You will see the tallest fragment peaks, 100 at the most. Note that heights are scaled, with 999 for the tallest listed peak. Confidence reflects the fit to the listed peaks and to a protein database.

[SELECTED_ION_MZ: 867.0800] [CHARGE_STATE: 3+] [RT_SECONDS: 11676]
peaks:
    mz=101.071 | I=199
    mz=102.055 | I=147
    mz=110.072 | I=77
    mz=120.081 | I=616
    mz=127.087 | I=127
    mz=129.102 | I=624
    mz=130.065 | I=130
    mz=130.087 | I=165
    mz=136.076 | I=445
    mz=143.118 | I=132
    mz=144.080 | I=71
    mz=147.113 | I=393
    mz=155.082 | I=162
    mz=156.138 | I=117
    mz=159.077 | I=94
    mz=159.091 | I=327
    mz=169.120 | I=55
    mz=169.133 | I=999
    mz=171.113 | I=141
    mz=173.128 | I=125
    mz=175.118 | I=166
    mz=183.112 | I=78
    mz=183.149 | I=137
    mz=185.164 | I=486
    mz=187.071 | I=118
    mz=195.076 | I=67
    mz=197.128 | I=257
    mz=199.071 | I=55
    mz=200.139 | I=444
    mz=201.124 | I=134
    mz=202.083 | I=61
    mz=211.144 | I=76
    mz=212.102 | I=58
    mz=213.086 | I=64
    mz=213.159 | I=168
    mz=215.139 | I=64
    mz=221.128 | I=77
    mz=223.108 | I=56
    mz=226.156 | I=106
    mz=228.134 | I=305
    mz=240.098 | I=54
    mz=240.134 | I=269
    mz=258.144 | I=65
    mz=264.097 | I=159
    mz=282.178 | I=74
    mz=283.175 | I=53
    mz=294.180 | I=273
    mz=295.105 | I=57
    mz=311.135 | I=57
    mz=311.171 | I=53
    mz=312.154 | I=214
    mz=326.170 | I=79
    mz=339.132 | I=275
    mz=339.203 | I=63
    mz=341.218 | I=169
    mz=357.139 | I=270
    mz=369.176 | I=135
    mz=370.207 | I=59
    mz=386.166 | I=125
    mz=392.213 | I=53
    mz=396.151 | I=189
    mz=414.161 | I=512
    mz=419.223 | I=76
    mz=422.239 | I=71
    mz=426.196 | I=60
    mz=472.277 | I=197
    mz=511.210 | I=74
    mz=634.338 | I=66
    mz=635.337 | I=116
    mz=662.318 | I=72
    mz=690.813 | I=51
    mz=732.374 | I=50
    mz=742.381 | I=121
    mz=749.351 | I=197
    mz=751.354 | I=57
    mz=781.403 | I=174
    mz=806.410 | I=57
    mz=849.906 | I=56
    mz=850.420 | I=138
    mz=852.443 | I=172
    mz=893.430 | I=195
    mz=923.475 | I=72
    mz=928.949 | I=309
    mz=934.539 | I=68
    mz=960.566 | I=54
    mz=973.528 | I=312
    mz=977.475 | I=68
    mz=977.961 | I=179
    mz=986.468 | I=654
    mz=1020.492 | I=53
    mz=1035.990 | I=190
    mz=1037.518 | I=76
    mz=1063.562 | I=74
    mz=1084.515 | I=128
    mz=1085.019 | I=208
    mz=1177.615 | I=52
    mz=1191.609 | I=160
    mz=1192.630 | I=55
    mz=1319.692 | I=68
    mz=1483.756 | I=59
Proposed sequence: QTSGGPVDASSEYQQELERELFK selected as M+1, probability 85% or Q(+0.98)TSGGPVDASSEYQQELERELFK, probability 5%
The 1 Da shift has two readings: isotope or deamidation.
Modifications: none
Chemical formula: C111H172N30O42
Theoretical neutral mass: 2597.2245 Da
Bond coverage: 13 of 22
Protein: ATP synthase peripheral stalk subunit F6, mitochondrial (ATP5PF, P18859)
Protein positions: 55-77
Organism: Homo sapiens
Stretches of unproven order: Q1-G5, E12-Y13, L17-L21
Fragment matches (first sequence):
m/z 101.071: a1
m/z 102.055: immonium E
m/z 120.081: immonium F
m/z 129.102: y1-18
m/z 130.087: y1-17
m/z 136.076: immonium Y
m/z 147.113: y1
m/z 202.083: int. SGG
m/z 212.102: b2-18
m/z 213.086: b2-17
m/z 294.180: y2
m/z 311.171: int. GGPV
m/z 312.154: int. PVD
m/z 357.139: b4-17
m/z 369.176: int. GPVD
m/z 386.166: int. QQE
m/z 414.161: b5-17
m/z 511.210: b6-17
m/z 806.410: y12^2
m/z 849.906: y13^2
m/z 893.430: y14^2
m/z 928.949: y15^2
m/z 934.539: y7
m/z 977.475: y16-18^2
m/z 977.961: y16-17^2
m/z 986.468: y16^2
m/z 1035.990: y17^2
m/z 1063.562: y8
m/z 1084.515: y18^2
m/z 1085.019: y18^2 13C
m/z 1191.609: y9
m/z 1319.692: y10

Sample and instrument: The sample comes from Homo sapiens. Recorded for this sample: material: peripheral blood mononuclear cells; treatment: inflammatory stimulation; extract: cytoplasmic protein fraction; method: Q Exactive, shotgun LC-MS/MS. Proteins were digested with trypsin. Fragmented by HCD.